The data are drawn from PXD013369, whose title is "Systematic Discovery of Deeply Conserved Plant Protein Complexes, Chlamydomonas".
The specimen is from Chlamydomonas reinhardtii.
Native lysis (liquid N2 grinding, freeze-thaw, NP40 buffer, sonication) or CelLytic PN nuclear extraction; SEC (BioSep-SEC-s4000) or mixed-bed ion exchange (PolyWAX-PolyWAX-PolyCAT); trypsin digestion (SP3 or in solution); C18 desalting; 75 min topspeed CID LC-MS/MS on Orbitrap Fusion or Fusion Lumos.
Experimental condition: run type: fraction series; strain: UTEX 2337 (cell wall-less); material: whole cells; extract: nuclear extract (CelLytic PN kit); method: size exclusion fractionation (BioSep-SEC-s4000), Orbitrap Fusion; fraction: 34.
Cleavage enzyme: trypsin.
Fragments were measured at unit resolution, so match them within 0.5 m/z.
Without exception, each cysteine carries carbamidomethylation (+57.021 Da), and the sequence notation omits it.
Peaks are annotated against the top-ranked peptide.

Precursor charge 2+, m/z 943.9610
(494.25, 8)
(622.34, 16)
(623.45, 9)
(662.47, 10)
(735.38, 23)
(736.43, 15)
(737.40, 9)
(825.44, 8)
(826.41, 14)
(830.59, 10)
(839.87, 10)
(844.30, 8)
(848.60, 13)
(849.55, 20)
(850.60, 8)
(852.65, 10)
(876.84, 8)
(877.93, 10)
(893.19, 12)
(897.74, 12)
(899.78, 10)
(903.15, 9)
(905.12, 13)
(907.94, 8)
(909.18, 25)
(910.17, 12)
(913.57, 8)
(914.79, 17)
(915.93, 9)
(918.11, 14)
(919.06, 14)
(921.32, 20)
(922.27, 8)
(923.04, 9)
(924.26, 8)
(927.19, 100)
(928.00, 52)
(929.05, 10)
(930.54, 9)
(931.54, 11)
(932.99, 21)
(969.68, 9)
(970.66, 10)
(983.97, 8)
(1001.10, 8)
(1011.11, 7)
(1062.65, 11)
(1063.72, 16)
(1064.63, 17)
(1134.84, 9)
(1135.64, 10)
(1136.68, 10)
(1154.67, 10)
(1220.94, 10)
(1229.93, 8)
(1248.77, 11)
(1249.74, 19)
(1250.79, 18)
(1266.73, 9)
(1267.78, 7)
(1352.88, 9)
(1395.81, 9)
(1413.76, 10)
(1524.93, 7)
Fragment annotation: 494.25: y4; 622.34: y5 +Q; 735.38: y6 +L; 848.60: y7 +L; 1062.65: y9 +LT; 1248.77: y10 +W; 825.44: b6; 931.54: y8-18; 623.45: y5 13C
Sequences that fit:
- AIMCYWLTLLQEMSK (90%)
Mods: only the fixed ones | Elemental formula: C85H135N19O23S3 | Calculated mass: 1885.9140 Da | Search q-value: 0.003 | Species: Chlamydomonas reinhardtii | Neutral mass: 1885.907 Da